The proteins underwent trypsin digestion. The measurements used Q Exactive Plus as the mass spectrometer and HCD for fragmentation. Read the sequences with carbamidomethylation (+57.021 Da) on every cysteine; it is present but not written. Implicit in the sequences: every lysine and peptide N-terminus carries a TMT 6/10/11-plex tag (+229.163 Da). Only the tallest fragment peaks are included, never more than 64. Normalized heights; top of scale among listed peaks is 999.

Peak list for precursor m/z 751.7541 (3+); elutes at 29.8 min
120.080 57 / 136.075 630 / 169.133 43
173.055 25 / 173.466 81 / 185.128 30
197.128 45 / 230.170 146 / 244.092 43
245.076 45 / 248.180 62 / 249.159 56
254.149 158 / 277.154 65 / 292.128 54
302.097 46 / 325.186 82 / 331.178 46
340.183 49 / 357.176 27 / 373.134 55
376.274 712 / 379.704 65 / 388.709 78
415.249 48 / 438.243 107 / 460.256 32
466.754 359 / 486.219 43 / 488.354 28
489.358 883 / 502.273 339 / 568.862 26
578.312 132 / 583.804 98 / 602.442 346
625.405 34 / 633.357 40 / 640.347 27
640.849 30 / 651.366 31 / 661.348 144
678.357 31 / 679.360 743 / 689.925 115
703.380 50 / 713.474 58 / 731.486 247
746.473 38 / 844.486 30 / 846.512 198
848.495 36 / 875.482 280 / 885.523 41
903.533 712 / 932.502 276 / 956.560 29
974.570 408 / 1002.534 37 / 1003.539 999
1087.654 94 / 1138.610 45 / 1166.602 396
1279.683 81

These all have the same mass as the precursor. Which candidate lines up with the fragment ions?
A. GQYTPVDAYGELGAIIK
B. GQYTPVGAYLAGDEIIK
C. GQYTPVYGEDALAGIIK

B fits best.

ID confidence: 99%
Annotated peaks:
136.075 → imm Y
169.133 → int PV-CO
173.055 → int GD
185.128 → int LA
197.128 → int PV
230.170 → whole tag
244.092 → int AGD
245.076 → int DE
249.159 → int YL-CO
254.149 → int PVG
277.154 → int YL
292.128 → int QY
302.097 → int GDE
325.186 → int PVGA
357.176 → int LAGD
373.134 → int AGDE
376.274 → y1
415.249 → b2
489.358 → y2
578.312 → b3
602.442 → y3
651.366 → a4
661.348 → b4-H2O
679.360 → b4
713.474 → y4-H2O
731.486 → y4
846.512 → y5
875.482 → b6
885.523 → y6-H2O
903.533 → y6
932.502 → b7
956.560 → y7-H2O
974.570 → y7
1003.539 → b8
1087.654 → y8
1138.610 → a9
1166.602 → b9
1279.683 → b10